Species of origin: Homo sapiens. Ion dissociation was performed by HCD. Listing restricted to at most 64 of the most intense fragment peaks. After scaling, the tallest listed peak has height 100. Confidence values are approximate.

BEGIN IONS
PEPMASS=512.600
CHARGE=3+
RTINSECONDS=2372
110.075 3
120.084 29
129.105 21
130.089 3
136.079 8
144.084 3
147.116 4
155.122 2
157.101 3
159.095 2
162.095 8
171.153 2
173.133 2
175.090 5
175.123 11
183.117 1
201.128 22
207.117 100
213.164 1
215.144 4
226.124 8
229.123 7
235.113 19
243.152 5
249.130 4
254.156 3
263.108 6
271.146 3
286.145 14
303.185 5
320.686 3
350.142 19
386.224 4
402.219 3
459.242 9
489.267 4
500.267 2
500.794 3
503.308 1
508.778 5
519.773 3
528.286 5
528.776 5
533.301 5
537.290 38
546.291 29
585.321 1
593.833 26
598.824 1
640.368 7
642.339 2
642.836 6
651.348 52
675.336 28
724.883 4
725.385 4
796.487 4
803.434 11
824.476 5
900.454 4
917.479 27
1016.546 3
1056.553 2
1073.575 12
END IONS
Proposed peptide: SFDIGVNKDSLMPL
Confidence: very high
Runners-up: n/a
Modifications: none
Share of listed intensity explained: 43%
Bonds covered: 8 of 13
Protein: Glycerophosphocholine cholinephosphodiesterase ENPP6 (ENPP6, Q6UWR7)
Species: Homo sapiens
Explained peaks:
mz,ion
120.084,immonium F
402.219,y7++
459.242,y8++
500.267,y9-NH3++
508.778,y9++
528.286,y10-H2O++
528.776,y10-NH3++
537.290,y10++
585.321,y11-NH3++
593.833,y11++
642.339,y12-H2O++
642.836,y12-NH3++
651.348,y12++
675.336,y6
724.883,y13++
725.385,y13++ isotope
803.434,y7
900.454,y8-NH3
917.479,y8
1016.546,y9
1056.553,y10-NH3
1073.575,y10